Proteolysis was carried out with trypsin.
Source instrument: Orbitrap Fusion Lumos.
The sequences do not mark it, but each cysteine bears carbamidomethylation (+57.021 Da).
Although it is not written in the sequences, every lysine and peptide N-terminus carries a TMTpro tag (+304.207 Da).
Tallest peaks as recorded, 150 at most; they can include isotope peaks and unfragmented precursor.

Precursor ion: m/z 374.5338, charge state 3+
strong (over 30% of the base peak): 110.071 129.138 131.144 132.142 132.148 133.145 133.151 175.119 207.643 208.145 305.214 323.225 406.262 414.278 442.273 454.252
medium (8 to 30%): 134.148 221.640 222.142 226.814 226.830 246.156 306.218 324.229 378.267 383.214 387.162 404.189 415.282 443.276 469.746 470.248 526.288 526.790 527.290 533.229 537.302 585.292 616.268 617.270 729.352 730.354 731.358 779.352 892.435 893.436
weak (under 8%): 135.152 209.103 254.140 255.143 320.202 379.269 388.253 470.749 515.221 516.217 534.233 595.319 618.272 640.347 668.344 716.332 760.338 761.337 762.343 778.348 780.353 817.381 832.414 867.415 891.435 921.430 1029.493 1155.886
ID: TMMAHAR (99%)
Modifications: only the fixed ones
Elemental formula: C40[13C]7H81N13[15N]2O12S2
Calculated monoisotopic mass: 1120.5806 Da
Matched intensity: 51%
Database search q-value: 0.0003
Order not shown by the fragments: none
Assigned peaks: [(175.12, "y1+"), (246.16, "y2+"), (383.21, "y3+"), (454.25, "y4+"), (585.29, "y5+"), (716.33, "y6+"), (406.26, "b1+"), (537.30, "b2+"), (668.34, "b3+"), (378.27, "a1+"), (640.35, "a3+"), (110.07, "immonium H"), (305.21, "tag ion"), (129.14, "reporter ion"), (131.14, "reporter ion"), (132.14, "reporter ion"), (132.15, "reporter ion"), (133.15, "reporter ion"), (133.15, "reporter ion"), (134.15, "reporter ion"), (135.15, "reporter ion"), (306.22, "tag ion M+1"), (379.27, "a1+ M+1")]